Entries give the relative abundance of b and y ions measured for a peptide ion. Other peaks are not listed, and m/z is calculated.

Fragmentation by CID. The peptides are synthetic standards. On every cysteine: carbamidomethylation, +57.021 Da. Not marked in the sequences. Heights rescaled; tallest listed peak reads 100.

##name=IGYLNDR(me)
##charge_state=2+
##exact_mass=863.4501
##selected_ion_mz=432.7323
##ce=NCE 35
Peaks
x=171.1128 y=26 [b2]
x=189.1346 y=14 [y1]
x=304.1616 y=14 [y2]
x=334.1761 y=57 [b3]
x=347.6796 y=93 [y5^2]
x=376.1903 y=6 [y6^2]
x=418.2045 y=88 [y3]
x=447.2602 y=11 [b4]
x=531.2885 y=97 [y4]
x=561.3031 y=3 [b5]
x=676.3301 y=4 [b6]
x=694.3519 y=97 [y5]
x=751.3734 y=100 [y6]

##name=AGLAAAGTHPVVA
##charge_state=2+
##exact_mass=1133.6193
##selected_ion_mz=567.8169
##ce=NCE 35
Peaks
x=189.1234 y=7 [y2]
x=242.1499 y=4 [b3]
x=312.1792 y=2 [y6^2]
x=313.1870 y=9 [b4]
x=340.6899 y=2 [y7^2]
x=375.6983 y=3 [b9^2]
x=384.2242 y=15 [b5]
x=385.2445 y=16 [y4]
x=411.7271 y=4 [y9^2]
x=424.2247 y=3 [b10^2]
x=447.2456 y=4 [y10^2]
x=455.2613 y=27 [b6]
x=473.7589 y=14 [b11^2]
x=503.7876 y=8 [y11^2]
x=512.2827 y=6 [b7]
x=522.3035 y=23 [y5]
x=523.2931 y=100 [b12^2]
x=532.2984 y=10 [y12^2]
x=613.3304 y=5 [b8]
x=623.3511 y=5 [y6]
x=680.3726 y=38 [y7]
x=750.3893 y=16 [b9]
x=751.4097 y=32 [y8]
x=822.4468 y=17 [y9]
x=847.4421 y=3 [b10]
x=893.4839 y=7 [y10]
x=946.5105 y=26 [b11]

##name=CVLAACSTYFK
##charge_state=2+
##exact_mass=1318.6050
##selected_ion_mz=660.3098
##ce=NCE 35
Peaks
x=260.1064 y=37 [b2]
x=294.1812 y=5 [y2]
x=373.1904 y=37 [b3]
x=444.2275 y=21 [b4]
x=457.2445 y=10 [y3]
x=515.2646 y=14 [b5]
x=530.7603 y=7 [y9^2]
x=558.2922 y=8 [y4]
x=645.3243 y=14 [y5]
x=675.2953 y=4 [b6]
x=762.3273 y=4 [b7]
x=805.3549 y=46 [y6]
x=863.3750 y=4 [b8]
x=876.3920 y=73 [y7]
x=947.4291 y=80 [y8]
x=1026.4384 y=4 [b9]
x=1060.5132 y=100 [y9]
x=1173.5067 y=6 [b10]

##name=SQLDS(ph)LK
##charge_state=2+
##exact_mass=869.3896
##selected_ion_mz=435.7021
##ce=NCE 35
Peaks
x=147.1128 y=14 [y1]
x=216.0979 y=40 [b2]
x=260.1969 y=43 [y2]
x=329.1819 y=14 [b3]
x=392.1860 y=3 [y6^2]
x=427.1952 y=100 [y3]
x=444.2089 y=4 [b4]
x=542.2222 y=9 [y4]
x=611.2073 y=68 [b5]
x=655.3062 y=63 [y5]
x=724.2913 y=2 [b6]

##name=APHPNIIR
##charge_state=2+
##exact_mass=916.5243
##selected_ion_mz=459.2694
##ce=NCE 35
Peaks
x=175.1190 y=2 [y1]
x=288.2030 y=2 [y2]
x=306.1561 y=6 [b3]
x=375.2245 y=100 [y6^2]
x=423.7509 y=3 [y7^2]
x=515.3300 y=2 [y4]
x=612.3828 y=15 [y5]
x=749.4417 y=2 [y6]

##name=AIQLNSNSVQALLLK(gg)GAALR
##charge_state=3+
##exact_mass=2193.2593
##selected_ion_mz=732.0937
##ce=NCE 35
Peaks
x=244.1530 y=1 [y5^2]
x=288.2030 y=3 [y2]
x=313.1870 y=15 [b3]
x=359.2401 y=9 [y3]
x=365.2219 y=12 [y6^2]
x=421.7640 y=3 [y7^2]
x=426.2711 y=8 [b4]
x=430.2773 y=5 [y4]
x=478.3060 y=7 [y8^2]
x=487.2987 y=22 [y5]
x=534.8480 y=2 [y9^2]
x=540.3140 y=7 [b5]
x=570.3666 y=4 [y10^2]
x=627.3461 y=7 [b6]
x=634.3959 y=4 [y11^2]
x=683.9301 y=5 [y12^2]
x=741.3890 y=2 [b7]
x=784.4676 y=14 [y14^2]
x=828.4210 y=33 [b8]
x=842.5207 y=7 [y7]
x=854.4912 y=5 [b15^2]
x=883.0020 y=4 [b16^2]
x=885.0051 y=38 [y16^2]
x=918.5205 y=3 [b17^2]
x=927.4894 y=3 [b9]
x=941.5471 y=100 [y17^2]
x=954.0391 y=2 [b18^2]
x=955.6047 y=6 [y8]
x=1005.5764 y=26 [y18^2]
x=1010.5811 y=3 [b19^2]
x=1055.5480 y=4 [b10]
x=1068.6888 y=2 [y9]
x=1126.5851 y=2 [b11]
x=1139.7260 y=1 [y10]
x=1239.6692 y=2 [b12]
x=1267.7844 y=1 [y11]

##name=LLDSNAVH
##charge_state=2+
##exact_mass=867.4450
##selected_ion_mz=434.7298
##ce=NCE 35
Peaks
x=156.0768 y=2 [y1]
x=227.1754 y=31 [b2]
x=255.1452 y=2 [y2]
x=326.1823 y=2 [y3]
x=342.2024 y=6 [b3]
x=378.1878 y=3 [y7^2]
x=527.2573 y=9 [y5]
x=642.2842 y=100 [y6]
x=755.3682 y=5 [y7]

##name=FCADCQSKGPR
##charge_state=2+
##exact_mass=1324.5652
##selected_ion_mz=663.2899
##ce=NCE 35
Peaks
x=272.1717 y=6 [y2]
x=308.1064 y=24 [b2]
x=329.1932 y=29 [y3]
x=379.1435 y=5 [b3]
x=416.7083 y=6 [y7^2]
x=457.2881 y=10 [y4]
x=474.2218 y=4 [y8^2]
x=494.1704 y=18 [b4]
x=509.7404 y=33 [y9^2]
x=527.7077 y=2 [b9^2]
x=544.3202 y=19 [y5]
x=576.2341 y=1 [b10^2]
x=589.7557 y=48 [y10^2]
x=654.2010 y=100 [b5]
x=672.3787 y=11 [y6]
x=782.2596 y=5 [b6]
x=832.4094 y=49 [y7]
x=869.2916 y=6 [b7]
x=947.4363 y=31 [y8]
x=997.3866 y=11 [b8]
x=1018.4734 y=61 [y9]
x=1054.4081 y=4 [b9]
x=1151.4608 y=2 [b10]
x=1178.5042 y=1 [y10]